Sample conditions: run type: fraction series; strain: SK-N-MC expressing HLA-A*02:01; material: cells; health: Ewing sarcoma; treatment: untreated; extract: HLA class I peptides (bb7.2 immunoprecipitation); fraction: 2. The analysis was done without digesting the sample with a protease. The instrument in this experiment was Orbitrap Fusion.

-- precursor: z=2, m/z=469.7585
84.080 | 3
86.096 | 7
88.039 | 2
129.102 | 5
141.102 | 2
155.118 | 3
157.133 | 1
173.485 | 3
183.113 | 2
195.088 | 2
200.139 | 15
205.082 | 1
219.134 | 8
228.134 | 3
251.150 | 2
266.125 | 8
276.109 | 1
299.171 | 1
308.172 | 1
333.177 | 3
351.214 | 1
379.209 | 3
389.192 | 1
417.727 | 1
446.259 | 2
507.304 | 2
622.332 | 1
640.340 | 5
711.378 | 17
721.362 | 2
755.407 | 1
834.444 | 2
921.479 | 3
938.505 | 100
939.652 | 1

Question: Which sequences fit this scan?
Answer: NIAGHLKDA
Reliability: very high

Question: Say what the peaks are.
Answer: 84.080 is immonium K-NH3; 86.096 is immonium L/I; 88.039 is immonium D; 200.139 is a_2; 205.082 is y_2; 228.134 is b_2; 266.125 is int AGH; 299.171 is b_3; 308.172 is int GHL; 333.177 is y_3; 379.209 is int IAGH; 446.259 is y_4; 622.332 is y_6-H2O; 640.340 is y_6; 711.378 is y_7; 938.505 is parent

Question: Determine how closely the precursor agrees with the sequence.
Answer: A theoretical m/z of 469.7563 puts the error at +4.6 ppm.

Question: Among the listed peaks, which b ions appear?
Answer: b2 and b3.